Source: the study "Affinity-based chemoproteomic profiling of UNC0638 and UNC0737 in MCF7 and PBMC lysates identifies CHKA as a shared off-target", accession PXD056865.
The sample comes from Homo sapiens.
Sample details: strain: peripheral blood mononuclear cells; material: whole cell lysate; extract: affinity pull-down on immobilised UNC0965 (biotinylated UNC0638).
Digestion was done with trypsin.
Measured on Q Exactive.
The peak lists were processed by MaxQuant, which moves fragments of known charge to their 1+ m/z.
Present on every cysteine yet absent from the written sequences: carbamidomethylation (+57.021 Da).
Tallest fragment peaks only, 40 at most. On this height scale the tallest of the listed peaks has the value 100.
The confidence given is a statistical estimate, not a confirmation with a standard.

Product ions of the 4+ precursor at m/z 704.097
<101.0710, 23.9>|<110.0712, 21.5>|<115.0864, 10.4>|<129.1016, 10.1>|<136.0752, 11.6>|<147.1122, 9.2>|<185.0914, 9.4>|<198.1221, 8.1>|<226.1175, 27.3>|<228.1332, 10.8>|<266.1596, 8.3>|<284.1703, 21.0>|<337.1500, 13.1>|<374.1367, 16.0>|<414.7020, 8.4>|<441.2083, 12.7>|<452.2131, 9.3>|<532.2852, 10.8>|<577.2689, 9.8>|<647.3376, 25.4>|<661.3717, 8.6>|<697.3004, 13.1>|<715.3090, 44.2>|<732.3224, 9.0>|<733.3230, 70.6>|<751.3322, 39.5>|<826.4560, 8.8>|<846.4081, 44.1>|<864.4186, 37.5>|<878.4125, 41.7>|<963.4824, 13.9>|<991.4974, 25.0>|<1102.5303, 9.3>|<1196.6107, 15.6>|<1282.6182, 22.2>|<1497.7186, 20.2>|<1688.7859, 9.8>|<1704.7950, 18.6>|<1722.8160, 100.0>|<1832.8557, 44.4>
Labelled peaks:
imm. Q	101.0710
imm. H	110.0712
y1-H2O	129.1016
imm. Y	136.0752
y1	147.1122
int(SP)	185.0914
int(QP-CO)	198.1221
int(QP)	226.1175
int(VQ)	228.1332
y2-H2O	266.1596
y2	284.1703
int(QPQS)	441.2083
y4	532.2852
b6	577.2689
int(PQSQYQ)	732.3224
b8-H2O	733.3230
b8	751.3322
b9-H2O	846.4081
b9	864.4186
y7	878.4125
b10	963.4824
y8	991.4974
y9-NH3	1102.5303
y10	1282.6182
y12	1497.7186
y14-H2O	1704.7950
y14	1722.8160
y15-H2O	1832.8557
Peptide: GHSPPTSSLVQPQSQYQLSQMTFHK (0.98)
Formula: C123H189N35O39S | Calculated mass: 2812.3603 Da | Explained intensity: 79% | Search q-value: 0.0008 | Source protein: Tyrosine-protein kinase JAK3 (JAK3, P52333) | Residues whose order the peaks leave open: G1-T6, P12-Q13, S14-Q15, Y16-Q17, S19-M21, T22-F23